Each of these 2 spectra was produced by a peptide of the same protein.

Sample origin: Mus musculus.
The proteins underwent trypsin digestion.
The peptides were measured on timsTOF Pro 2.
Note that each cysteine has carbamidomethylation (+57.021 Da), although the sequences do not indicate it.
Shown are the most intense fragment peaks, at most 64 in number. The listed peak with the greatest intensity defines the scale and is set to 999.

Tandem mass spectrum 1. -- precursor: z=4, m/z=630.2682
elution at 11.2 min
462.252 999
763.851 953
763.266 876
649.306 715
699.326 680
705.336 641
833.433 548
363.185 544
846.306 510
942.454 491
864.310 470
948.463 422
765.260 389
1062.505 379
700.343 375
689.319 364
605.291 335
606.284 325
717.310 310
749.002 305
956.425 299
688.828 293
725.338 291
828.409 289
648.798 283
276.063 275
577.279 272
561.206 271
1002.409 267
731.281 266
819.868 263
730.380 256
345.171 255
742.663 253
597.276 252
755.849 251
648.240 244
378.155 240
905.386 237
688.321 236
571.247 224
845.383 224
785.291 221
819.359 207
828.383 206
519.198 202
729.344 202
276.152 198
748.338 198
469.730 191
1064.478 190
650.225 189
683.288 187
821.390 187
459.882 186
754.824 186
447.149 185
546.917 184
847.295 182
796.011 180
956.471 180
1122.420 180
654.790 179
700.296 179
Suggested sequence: DCSREDTQETSFNDKQDVSEK
Posterior probability: 0.99
What each peak is: 276.063 is b2; 276.152 is y2; 345.171 is y3-H2O; 363.185 is y3; 462.252 is y4; 519.198 is b4; 561.206 is b9(2+); 577.279 is y5; 605.291 is y10(2+); 648.240 is b5; 648.798 is y11(2+); 688.321 is y6-NH3; 699.326 is y12(2+); 705.336 is y6; 748.338 is y19(3+); 763.266 is b6; 763.851 is y13(2+); 819.359 is y14-NH3(2+); 819.868 is y14-NH3(2+) iso1; 833.433 is y7; 846.306 is b7-H2O; 847.295 is b7-NH3; 864.310 is b7; 948.463 is y8; 1062.505 is y9

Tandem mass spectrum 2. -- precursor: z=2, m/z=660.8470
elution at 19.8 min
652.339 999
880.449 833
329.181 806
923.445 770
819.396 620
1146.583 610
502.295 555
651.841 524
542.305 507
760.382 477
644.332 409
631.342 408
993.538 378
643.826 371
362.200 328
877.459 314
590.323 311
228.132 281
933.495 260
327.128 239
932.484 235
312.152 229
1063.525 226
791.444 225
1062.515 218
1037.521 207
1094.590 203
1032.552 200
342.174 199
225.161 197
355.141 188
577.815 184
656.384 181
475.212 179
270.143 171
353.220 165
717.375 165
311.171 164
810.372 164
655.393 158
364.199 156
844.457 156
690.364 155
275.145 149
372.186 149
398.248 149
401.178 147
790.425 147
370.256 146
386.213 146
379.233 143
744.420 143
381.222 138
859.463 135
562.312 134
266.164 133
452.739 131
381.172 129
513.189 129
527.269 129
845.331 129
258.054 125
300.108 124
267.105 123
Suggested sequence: QLRYEEIVDR
Posterior probability: 0.99
What each peak is: 370.256 is a3; 372.186 is y3-NH3; 381.222 is b3-NH3; 398.248 is b3; 502.295 is y4; 631.342 is y5; 651.841 is precursor-H2O(2+); 652.339 is precursor-NH3(2+); 690.364 is b5; 760.382 is y6; 819.396 is b6; 923.445 is y7; 932.484 is b7; 1062.515 is y8-NH3; 1063.525 is y8-NH3 iso1; 1146.583 is b9

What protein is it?
Neutrophilic granule protein (Ngp, O08692).

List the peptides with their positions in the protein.
QLRYEEIVDR (24-33), DCSREDTQETSFNDKQDVSEK (118-138).

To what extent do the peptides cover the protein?
31 of 167 residues (19%).